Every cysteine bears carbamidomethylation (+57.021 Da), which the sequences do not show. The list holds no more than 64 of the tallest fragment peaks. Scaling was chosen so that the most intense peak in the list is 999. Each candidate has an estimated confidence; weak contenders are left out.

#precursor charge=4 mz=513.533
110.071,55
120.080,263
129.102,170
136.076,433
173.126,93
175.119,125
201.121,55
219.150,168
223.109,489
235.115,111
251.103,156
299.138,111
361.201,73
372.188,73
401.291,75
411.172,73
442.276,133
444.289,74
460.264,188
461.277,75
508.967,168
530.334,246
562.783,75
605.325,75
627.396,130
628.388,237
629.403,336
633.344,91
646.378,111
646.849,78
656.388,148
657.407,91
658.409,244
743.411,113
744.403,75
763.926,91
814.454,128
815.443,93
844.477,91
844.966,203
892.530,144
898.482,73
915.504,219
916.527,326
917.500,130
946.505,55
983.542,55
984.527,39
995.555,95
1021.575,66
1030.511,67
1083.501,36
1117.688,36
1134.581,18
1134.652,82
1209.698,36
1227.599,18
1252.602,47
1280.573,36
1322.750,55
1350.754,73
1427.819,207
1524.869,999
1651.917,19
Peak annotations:
y(12): 1524.869
immonium Y: 136.076
immonium F: 120.080
y(4): 530.334
y(11): 1427.819
y(12)+++: 508.967
y(7): 892.530
y(14)-NH3++: 917.500
y(1): 175.119
a(2): 173.126
y(13)++: 844.477
y(9): 1134.652
y(3): 401.291
b(6)-H2O++: 372.188
y(8): 1021.575
immonium H: 110.071
b(2): 201.121
Likeliest peptide: LSYYPHRLESFKEILR [0.99]
Molecular formula: C96H147N25O25 | Theoretical neutral mass: 2050.1000 Da | Matched intensity: 38% | Cleavages seen: 10 of 15 | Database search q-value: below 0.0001 | Precursor neutral mass: 2050.103 Da | Residues whose order the peaks leave open: L1-S2, H6-R7, S10-K12

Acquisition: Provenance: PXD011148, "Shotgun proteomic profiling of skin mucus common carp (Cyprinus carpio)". The sample was prepared from Cyprinus carpio. Sample details: material: skin mucus; treatment: non-exposed control; group: non-exposed control. Digested with trypsin. Spectrometer: TripleTOF 5600.